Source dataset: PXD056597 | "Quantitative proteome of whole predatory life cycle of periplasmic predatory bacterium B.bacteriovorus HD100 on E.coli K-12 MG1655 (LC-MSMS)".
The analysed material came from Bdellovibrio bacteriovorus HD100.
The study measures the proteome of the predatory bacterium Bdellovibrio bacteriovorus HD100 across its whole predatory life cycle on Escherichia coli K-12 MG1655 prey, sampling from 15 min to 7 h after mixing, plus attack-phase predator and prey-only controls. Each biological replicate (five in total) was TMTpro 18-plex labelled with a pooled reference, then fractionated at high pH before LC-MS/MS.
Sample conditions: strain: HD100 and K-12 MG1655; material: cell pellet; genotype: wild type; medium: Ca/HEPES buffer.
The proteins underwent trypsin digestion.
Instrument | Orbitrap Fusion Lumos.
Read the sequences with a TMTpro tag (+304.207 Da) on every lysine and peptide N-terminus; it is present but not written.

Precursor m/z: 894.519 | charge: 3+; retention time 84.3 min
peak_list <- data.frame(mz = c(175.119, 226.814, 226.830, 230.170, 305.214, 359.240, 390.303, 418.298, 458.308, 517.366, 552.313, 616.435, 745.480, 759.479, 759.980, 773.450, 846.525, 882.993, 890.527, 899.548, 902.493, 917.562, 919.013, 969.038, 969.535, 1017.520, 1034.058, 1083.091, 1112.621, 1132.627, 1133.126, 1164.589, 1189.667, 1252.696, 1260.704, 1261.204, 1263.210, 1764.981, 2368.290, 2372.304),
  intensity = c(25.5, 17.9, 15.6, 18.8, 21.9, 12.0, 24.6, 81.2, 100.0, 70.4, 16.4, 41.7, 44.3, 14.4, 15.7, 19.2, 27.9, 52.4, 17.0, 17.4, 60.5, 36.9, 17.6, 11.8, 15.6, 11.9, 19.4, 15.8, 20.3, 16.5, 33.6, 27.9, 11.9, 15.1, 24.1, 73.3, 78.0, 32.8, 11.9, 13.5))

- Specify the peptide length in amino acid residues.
  Number of residues: 19.

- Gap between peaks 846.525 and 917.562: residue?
  The match is alanine (A): gap 71.037, residue mass 71.037.

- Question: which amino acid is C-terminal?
  R, arginine.

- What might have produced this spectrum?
  LVVETAPAKFDESIDVALR 0.99

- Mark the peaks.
  y1 = 175.119 | tag ion = 305.214 | y3 = 359.240 | a1 = 390.303 | b1 = 418.298 | y4 = 458.308 | b2 = 517.366 | b3 = 616.435 | b4 = 745.480 | b9 2+ = 759.479 | b9 2+ isotope = 759.980 | y7 = 773.450 | b5 = 846.525 | y13 2+ = 882.993 | b11 2+ = 890.527 | b6-H2O = 899.548 | y8 = 902.493 | b6 = 917.562 | y15 2+ = 969.038 | y15 2+ isotope = 969.535 | y9 = 1017.520 | y17 2+ = 1083.091 | b15 2+ = 1112.621 | y18 2+ = 1132.627 | y18 2+ isotope = 1133.126 | y10 = 1164.589 | y13 = 1764.981

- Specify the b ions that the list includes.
  b1, b2, b3, b4, b5, b6, b9, b11 and b15.

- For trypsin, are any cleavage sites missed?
  1, namely after K9.

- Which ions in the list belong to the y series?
  y1, y3, y4, y7, y8, y9, y10, y13, y15, y17 and y18.

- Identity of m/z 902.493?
  m/z 902.493: y8, the last 8 residues (ESIDVALR), charge 1+.